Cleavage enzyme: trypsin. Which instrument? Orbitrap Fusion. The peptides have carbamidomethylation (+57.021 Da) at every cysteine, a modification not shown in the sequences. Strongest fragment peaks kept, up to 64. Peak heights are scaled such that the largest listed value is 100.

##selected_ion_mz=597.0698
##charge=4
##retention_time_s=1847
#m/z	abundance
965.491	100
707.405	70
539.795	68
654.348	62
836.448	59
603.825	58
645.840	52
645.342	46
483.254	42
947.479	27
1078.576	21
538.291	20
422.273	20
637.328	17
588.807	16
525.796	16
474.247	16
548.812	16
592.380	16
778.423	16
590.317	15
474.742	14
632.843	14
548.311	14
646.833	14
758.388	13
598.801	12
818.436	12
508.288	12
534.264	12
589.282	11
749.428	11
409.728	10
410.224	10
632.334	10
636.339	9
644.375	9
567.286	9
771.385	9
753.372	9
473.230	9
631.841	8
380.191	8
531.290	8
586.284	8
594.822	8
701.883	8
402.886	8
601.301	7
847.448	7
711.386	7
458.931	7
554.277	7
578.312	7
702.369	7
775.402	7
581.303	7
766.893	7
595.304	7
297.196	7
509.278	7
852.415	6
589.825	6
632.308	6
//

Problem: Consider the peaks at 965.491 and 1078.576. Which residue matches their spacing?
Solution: The two peaks differ by 113.085; this matches leucine or isoleucine (L/I), residue mass 113.084.

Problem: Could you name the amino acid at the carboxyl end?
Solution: Lysine, K.

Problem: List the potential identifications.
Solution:
1. IKEHLQSELQTIEEN(deam)GIFKK (very strong, 99%)

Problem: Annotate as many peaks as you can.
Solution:
380.191  internal EHL
402.886  b(10)+++
409.728  b(7)-H2O++
410.224  b(7)-NH3++
422.273  y(3)
474.247  b(8)-H2O++
474.742  b(8)-NH3++
483.254  b(8)++
508.288  b(4)
531.290  b(9)-NH3++
539.795  b(9)++
581.303  y(10)-H2O++
590.317  y(10)++
592.380  y(5)
594.822  b(10)-H2O++
595.304  b(10)-NH3++
603.825  b(10)++
645.342  b(11)-H2O++
645.840  b(11)-NH3++
654.348  b(11)++
701.883  b(12)-H2O++
702.369  b(12)-NH3++
707.405  y(6)
749.428  b(6)
766.893  b(13)-NH3++
775.402  b(13)++
818.436  b(7)-H2O
836.448  b(7)
947.479  b(8)-H2O
965.491  b(8)
1078.576  b(9)